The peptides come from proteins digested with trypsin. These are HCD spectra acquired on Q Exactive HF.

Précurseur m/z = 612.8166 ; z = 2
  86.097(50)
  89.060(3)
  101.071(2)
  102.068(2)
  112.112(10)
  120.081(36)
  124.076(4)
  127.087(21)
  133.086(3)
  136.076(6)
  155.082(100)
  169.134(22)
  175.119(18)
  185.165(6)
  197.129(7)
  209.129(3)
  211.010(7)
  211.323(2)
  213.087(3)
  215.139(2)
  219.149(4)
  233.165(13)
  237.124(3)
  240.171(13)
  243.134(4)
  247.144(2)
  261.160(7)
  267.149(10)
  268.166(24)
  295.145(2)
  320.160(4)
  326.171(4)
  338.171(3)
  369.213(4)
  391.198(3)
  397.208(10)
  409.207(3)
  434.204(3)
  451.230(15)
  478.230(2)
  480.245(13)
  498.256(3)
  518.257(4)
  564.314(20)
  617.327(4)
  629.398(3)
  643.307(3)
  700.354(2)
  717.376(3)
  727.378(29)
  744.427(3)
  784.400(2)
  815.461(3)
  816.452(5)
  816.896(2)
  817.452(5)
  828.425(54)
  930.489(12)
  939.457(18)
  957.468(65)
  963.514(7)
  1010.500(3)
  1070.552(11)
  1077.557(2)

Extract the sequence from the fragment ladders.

Neutral precursor mass: 1223.619 Da, from m/z 612.8166 at charge 2+.

Stepping through the y ions from the C-terminus, beginning from water plus a proton (19.018):
y1 175.119: +156.101 = R
y 629.398: +454.279 = an unread stretch
y 744.427: +115.029 = D
y 815.461: +71.034 = A
y 930.489: +115.028 = D
y 1077.557: +147.068 = F
Delta mass, final y ion to intact peptide (MH+): 147.07 = F

Result: FFDAD[454.279 Da]R, incomplete where a mass is shown.

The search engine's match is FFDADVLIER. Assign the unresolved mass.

The gap of 454.279 is VLIE, calculated 454.279.
Peptide mass: 1223.619 Da (calculated).

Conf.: 99%
Ion assignments:
ion	m/z
y1 +R	175.119
y5	629.398
y6 +D	744.427
y7 +A	815.461
y8 +D	930.489
y9 +F	1077.557
b2 +FF	295.145
a2	267.149
immonium L/I	86.097
immonium F	120.081